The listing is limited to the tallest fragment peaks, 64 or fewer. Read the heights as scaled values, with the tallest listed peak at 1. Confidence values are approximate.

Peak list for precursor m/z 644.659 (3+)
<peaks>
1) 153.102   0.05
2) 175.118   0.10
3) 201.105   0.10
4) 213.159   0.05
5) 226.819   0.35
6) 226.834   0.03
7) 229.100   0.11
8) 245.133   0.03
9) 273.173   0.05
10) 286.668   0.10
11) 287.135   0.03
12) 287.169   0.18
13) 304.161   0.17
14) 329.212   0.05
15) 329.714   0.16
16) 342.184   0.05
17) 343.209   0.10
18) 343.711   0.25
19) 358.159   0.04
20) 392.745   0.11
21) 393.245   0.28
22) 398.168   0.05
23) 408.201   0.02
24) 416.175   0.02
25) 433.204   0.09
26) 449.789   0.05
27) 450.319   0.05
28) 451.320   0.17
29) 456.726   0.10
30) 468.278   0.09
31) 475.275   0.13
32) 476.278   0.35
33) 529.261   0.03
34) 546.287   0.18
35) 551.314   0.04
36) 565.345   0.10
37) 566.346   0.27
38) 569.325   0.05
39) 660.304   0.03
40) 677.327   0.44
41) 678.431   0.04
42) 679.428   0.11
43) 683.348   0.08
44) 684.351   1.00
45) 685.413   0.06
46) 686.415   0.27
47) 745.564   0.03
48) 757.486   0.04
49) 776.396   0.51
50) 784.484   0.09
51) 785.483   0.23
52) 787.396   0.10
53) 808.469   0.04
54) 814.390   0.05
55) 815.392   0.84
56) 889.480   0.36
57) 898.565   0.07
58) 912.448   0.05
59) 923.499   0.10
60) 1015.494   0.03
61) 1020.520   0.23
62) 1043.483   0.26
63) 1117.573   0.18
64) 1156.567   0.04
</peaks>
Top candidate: [TMTpro]-YTDMPMLVMLEER
P(correct): 99%
Modifications: a TMTpro tag on the N-terminus
Monoisotopic mass: 1930.9527 Da
Bonds covered: 12 of 12
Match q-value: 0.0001
Precursor neutral mass: 1930.955 Da
Interpreted peaks: [(175.118, "y1"), (201.105, "internal MP-CO"), (213.159, "internal LV"), (229.100, "internal MP"), (245.133, "internal ML"), (287.135, "y2-NH3"), (304.161, "y2"), (342.184, "internal PML"), (416.175, "y3-NH3"), (433.204, "y3"), (468.278, "b1"), (529.261, "y4-NH3"), (546.287, "y4"), (551.314, "b2-H2O"), (569.325, "b2"), (660.304, "y5-NH3"), (677.327, "y5"), (684.351, "b3"), (776.396, "y6"), (787.396, "a4"), (815.392, "b4"), (889.480, "y7"), (912.448, "b5"), (1015.494, "a6"), (1020.520, "y8"), (1043.483, "b6"), (1117.573, "y9"), (1156.567, "b7")]
Another precursor seems to contribute: [TMTpro]-GNPLVLLDEIDK[TMTpro] (3+), giving y1 451.320, b2 476.278, y2 566.346, y3 679.428, b4 686.415, b5 785.483, y4 808.469, b6 898.565, y5 923.499

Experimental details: Peptides were generated by digestion with trypsin. The peptides were measured on Orbitrap Fusion Lumos.